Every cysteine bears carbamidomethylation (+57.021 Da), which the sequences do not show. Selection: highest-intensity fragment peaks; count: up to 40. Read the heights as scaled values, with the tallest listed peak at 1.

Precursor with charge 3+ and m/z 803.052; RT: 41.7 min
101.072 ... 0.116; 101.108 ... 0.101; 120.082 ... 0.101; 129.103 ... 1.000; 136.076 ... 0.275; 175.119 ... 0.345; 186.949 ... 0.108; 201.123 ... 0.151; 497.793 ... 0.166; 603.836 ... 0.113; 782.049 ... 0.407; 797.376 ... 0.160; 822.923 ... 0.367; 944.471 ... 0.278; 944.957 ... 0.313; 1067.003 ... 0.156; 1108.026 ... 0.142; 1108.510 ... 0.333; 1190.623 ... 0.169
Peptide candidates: {"KM(ox)EDGADGAFYPDEIQRPPVR": "very likely"}
Modified residues: oxidation on M2
Share of listed intensity explained: 52%
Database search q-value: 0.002
Precursor neutral mass: 2406.134 Da
Labelled peaks: 822.923 y14(2+); 175.119 y1; 1108.510 b20-17(2+); 944.471 y17(2+); 136.076 imm. Y; 497.793 y8(2+); 797.376 parent-17(3+); 1108.026 b20-18(2+); 101.072 imm. Q; 603.836 y10(2+); 101.108 a1; 120.082 imm. F

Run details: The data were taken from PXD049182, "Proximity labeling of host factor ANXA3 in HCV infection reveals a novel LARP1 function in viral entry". The study looks for host proteins near annexin A3 (ANXA3) in hepatitis C virus-infected hepatoma cells, using BioID2 proximity labeling with SILAC quantification. ANXA3-BioID2 or BioID2-only cells, HCV-infected or uninfected, were biotin-labeled. The sample: organism: Homo sapiens; hepatitis C virus; strain: Huh7.5; material: cell lysate streptavidin pull-down; extract: biotinylated proteins, streptavidin enrichment, in-gel trypsin digest. Enzyme used for proteolysis: trypsin. The peptide ions were fragmented by HCD; the mass spectrometer was Q Exactive.